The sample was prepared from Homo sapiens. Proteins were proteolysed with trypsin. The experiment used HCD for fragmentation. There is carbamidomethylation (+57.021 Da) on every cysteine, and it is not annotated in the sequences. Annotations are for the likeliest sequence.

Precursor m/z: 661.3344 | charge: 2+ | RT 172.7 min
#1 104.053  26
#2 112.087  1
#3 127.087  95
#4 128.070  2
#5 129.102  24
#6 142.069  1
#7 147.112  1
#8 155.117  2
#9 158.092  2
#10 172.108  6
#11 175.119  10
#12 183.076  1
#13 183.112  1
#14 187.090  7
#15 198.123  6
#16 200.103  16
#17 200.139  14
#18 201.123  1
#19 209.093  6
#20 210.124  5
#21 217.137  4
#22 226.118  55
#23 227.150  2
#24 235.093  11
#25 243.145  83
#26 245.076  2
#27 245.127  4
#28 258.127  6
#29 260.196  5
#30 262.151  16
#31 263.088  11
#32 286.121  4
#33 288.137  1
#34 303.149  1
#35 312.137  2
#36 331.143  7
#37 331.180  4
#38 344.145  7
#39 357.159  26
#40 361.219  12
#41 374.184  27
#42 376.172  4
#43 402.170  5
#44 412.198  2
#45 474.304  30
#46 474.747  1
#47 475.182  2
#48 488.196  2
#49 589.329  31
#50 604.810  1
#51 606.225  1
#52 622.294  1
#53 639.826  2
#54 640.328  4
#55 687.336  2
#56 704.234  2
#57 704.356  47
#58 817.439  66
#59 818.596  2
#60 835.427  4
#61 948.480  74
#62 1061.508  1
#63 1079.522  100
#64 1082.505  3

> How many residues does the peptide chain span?
Length: 11 residues.

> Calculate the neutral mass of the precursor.
1320.654 Da = 2 × (m/z − 1.00728).

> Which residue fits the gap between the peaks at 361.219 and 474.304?
The spacing of 113.085 matches leucine or isoleucine (L/I), whose residue mass is 113.084.

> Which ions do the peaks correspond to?
y_9	1079.522
b_2	243.145
y_8	948.480
y_7	817.439
b_2-NH3	226.118
y_6	704.356
y_5	589.329
y_4	474.304
b_3	374.184
b_3-NH3	357.159
M immonium	104.053
y_2	262.151
y_3	361.219
int(MM-CO)	235.093
int(MM)	263.088
y_1	175.119
int(LDD)	344.145
int(MML)	376.172
y_2-NH3	245.127
b_4-NH3	488.196
y_6-NH3	687.336
y_1-NH3	158.092
int(MLDD)	475.182
y_8++	474.747
y_9-H2O	1061.508
R-NH3 immonium	112.087

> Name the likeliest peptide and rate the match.
[Carbamyl]-AKMMLDDIVSR (98%)